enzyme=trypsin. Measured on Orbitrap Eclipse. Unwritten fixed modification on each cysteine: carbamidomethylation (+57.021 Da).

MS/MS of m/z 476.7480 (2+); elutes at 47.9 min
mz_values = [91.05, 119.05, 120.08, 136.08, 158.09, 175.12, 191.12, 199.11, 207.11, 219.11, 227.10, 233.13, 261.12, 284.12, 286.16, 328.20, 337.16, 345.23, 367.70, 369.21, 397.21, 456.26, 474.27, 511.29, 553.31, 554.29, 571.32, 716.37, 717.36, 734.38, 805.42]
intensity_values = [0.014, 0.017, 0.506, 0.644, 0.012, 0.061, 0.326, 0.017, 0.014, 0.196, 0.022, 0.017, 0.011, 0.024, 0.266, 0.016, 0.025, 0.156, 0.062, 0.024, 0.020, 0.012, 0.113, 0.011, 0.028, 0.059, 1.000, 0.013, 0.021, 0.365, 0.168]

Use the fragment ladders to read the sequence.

For precursor m/z 476.7480 and charge 2+: neutral mass 951.481 Da.

y-ion ladder, read starting at the C-terminus, from H2O plus a proton (19.018):
y1 175.12: +156.10 = R
y3 345.23: +170.11 = a mass that would fit A + V, or G + L/I
y4 474.27: +129.04 = E
y5 571.32: +97.05 = P
y6 734.38: +163.06 = Y
y7 805.42: +71.04 = A
Intact peptide (MH+) less the final y ion: 147.07 = F

Partial sequence: FAYPE{170.11}R.

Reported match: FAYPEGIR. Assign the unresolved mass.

GI weighs 170.106, for the gap of 170.11.
Whole peptide: calculated 951.481 Da, measured 951.481.

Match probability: 0.99
Marked peaks: 175.12 = y1, 345.23 = y3, 474.27 = y4, 571.32 = y5, 286.16 = y5++, 734.38 = y6, 367.70 = y6++, 805.42 = y7, 219.11 = b2, 158.09 = y1-NH3, 328.20 = y3-NH3, 456.26 = y4-H2O, 553.31 = y5-H2O, 554.29 = y5-NH3, 716.37 = y6-H2O, 717.36 = y6-NH3, 191.12 = a2, 199.11 = int. PE-CO, 227.10 = int. PE, 233.13 = int. YP-CO, 261.12 = int. YP, 284.12 = int. PEG, 397.21 = int. PEGI, 120.08 = immonium F, 136.08 = immonium Y